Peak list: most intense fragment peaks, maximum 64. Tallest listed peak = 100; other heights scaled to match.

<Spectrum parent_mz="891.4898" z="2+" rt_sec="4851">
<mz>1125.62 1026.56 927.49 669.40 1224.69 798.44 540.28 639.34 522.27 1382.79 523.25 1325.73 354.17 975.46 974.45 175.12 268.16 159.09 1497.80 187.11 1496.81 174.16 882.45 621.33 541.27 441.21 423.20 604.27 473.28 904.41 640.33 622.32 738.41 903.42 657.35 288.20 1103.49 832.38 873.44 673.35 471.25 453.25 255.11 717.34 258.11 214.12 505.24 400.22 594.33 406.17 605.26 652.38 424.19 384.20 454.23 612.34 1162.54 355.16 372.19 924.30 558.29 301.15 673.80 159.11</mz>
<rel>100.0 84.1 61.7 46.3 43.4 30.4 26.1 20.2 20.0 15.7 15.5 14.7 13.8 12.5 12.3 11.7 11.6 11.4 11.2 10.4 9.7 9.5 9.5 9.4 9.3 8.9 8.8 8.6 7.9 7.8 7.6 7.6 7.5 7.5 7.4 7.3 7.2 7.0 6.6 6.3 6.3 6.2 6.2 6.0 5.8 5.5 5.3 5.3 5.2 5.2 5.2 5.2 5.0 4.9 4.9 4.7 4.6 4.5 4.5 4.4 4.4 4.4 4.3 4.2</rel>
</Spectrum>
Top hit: VSVNGTVVVEEPVGQLR 99%
PTMs: none | Elemental formula: C77H132N22O26 | Monoisotopic mass: 1780.9683 Da | Measured neutral mass: 1780.965 Da | Order taken from the database: V1-S2, P12-V13, G14-Q15
Labelled peaks: a2 159.11 | y1 175.12 | b2 187.11 | internal-VN 214.12 | b3-H2O 268.16 | y2 288.20 | internal-SVN 301.15 | internal-VNGT 372.19 | b4 400.22 | y4 473.28 | b6-H2O 540.28 | b6 558.29 | b7-H2O 639.34 | b7-NH3 640.33 | y6-NH3 652.38 | b7 657.35 | y6 669.40 | b8-H2O 738.41 | y7 798.44 | y8 927.49 | y9 1026.56 | y10 1125.62 | y11 1224.69 | y12 1325.73 | y14 1496.81

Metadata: Sample species: Cricetulus griseus. The sample: strain: CHO-K1 (monoclonal antibody producing); material: cells; medium: SFM-II; treatment: 37 °C (no shift). Protease used: trypsin. Tandem mass spectra were obtained on Orbitrap Eclipse by means of HCD fragmentation.